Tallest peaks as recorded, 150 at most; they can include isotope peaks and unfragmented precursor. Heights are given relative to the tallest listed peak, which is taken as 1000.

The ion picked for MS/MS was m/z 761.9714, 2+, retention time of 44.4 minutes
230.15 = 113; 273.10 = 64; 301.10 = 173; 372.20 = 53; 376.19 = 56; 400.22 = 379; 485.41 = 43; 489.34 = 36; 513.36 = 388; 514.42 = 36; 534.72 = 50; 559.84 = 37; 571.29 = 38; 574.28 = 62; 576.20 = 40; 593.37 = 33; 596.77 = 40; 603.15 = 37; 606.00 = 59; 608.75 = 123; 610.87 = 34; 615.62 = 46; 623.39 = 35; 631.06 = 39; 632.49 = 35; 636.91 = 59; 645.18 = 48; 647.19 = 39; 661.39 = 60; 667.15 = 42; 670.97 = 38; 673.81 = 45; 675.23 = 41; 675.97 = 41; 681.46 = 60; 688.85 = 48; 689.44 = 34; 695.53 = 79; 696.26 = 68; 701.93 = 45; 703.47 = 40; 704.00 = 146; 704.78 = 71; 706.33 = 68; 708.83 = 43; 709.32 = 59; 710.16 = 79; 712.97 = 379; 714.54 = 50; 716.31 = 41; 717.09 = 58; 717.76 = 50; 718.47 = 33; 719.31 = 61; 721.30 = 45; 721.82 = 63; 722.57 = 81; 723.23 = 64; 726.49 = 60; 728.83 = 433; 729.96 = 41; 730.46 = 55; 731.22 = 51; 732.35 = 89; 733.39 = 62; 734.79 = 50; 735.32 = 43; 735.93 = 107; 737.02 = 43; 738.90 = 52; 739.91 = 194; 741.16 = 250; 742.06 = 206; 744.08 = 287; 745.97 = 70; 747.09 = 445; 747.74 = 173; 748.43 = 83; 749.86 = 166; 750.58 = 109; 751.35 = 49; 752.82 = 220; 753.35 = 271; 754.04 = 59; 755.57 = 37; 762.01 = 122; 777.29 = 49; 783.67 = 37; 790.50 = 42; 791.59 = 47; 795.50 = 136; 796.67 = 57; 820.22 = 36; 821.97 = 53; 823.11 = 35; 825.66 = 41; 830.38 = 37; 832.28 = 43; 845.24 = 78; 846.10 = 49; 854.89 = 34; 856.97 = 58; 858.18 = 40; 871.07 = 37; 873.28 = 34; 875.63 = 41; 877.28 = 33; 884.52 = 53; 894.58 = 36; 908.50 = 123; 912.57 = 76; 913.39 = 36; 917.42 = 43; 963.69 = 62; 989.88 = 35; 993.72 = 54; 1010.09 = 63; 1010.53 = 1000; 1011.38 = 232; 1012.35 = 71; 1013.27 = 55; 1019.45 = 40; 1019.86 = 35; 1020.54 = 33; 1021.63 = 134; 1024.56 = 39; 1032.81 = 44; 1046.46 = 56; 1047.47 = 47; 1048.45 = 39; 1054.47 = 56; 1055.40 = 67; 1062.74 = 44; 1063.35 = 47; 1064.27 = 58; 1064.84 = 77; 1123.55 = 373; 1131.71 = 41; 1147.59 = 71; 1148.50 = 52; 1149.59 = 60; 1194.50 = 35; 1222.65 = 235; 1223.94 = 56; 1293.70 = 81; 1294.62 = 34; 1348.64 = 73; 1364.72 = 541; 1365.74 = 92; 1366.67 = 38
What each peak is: b1 = 301.10 | a2 = 372.20 | b2 = 400.22 | a3 = 485.41 | b3 = 513.36 | b3 iso1 = 514.42 | b5 = 681.46 | precursor-H2O++ = 752.82 | b6 = 795.50 | b6 iso1 = 796.67 | b7 = 908.50 | y9 = 1010.53 | y9 iso1 = 1011.38 | b8 = 1021.63 | y10 = 1123.55 | b9-H2O = 1131.71 | b9 = 1149.59 | y11 = 1222.65
Call: (tmt)-AVLPANLIQAQR
Estimated probability: 0.99
Chemical formula: C65[13C]4H120N19[15N]O18; Calculated monoisotopic mass: 1521.9194 Da; Precursor mass error: +5.8 ppm; Share of listed intensity explained: 28%; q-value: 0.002; Taxon: Escherichia coli; Observed mass: 1521.928 Da

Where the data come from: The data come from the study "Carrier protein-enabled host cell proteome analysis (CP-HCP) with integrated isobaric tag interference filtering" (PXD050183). Species of origin: Escherichia coli. Sample details: strain: DH5-alpha; material: cell lysate digest; medium: LB broth. Proteolytic enzyme: trypsin. For these measurements the instrument was Orbitrap Fusion and fragmentation was done by CID. Fragment tolerance: 0.5 m/z.